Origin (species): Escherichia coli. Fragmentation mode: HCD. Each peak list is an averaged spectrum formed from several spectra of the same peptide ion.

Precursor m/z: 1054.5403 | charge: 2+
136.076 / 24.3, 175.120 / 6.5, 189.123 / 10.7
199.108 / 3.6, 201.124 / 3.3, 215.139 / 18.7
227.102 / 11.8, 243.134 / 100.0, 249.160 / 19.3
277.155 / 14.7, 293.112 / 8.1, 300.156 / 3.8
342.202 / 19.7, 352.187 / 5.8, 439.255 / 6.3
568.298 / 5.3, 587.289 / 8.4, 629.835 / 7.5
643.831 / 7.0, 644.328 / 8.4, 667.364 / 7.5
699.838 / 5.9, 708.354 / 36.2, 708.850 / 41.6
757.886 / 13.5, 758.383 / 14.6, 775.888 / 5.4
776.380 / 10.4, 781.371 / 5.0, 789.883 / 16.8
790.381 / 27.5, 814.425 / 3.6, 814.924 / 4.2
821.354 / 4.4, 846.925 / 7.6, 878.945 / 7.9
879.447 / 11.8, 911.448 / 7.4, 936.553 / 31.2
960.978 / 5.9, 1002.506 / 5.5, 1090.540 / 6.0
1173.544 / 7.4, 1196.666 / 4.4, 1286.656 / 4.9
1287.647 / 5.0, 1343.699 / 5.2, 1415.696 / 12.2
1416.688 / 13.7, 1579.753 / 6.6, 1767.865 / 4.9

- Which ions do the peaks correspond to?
  imm(Y) at 136.076, y2 at 189.123, int. PE-CO at 199.108, a2 at 215.139, int. PE at 227.102, b2 at 243.134, int. YI-CO at 249.160, int. YI at 277.155, int. EY at 293.112, int. GLE at 300.156, b3 at 342.202, y3 at 352.187, b4 at 439.255, b5 at 568.298, b6 at 667.364, b13++ at 757.886, b13++ iso1 at 758.383, b14++ at 814.425, b14++ iso1 at 814.924, b15++ at 878.945, b15++ iso1 at 879.447, b8 at 936.553, b10 at 1196.666, b11 at 1343.699

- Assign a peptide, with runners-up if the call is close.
  1. IEVPEVLRPYM[Oxidation]NGLEYIG (very high)

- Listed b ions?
  b2, b3, b4, b5, b6, b8, b10, b11, b13, b14 and b15.

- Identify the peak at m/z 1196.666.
  m/z 1196.666 = b10; the first 10 residues (IEVPEVLRPY), charge 1+.

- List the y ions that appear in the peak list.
  y2 and y3.